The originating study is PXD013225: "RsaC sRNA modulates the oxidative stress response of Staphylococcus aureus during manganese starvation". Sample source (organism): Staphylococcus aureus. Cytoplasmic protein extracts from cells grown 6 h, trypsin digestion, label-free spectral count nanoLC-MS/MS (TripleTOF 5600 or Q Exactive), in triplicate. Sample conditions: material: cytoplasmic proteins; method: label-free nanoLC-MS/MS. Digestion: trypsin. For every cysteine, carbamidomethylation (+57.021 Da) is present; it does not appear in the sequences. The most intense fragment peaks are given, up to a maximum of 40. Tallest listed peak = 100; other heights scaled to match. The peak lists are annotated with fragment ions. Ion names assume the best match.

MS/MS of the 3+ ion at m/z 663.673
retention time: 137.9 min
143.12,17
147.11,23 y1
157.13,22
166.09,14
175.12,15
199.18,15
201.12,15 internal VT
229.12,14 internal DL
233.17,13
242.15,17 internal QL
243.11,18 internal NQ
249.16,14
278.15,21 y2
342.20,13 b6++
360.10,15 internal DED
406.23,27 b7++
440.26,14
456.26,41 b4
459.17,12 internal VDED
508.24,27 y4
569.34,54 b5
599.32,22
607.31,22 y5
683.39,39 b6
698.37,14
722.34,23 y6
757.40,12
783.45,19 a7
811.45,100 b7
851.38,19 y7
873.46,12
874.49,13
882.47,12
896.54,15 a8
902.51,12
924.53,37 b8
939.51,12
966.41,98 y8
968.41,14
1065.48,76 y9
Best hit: ARDLINQLVDEDVTEMK
Conf.: 0.99
Could also be: none close
Mods: none | Explained intensity: 75% | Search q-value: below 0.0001 | Taxon: Staphylococcus aureus | Observed mass: 1987.997 Da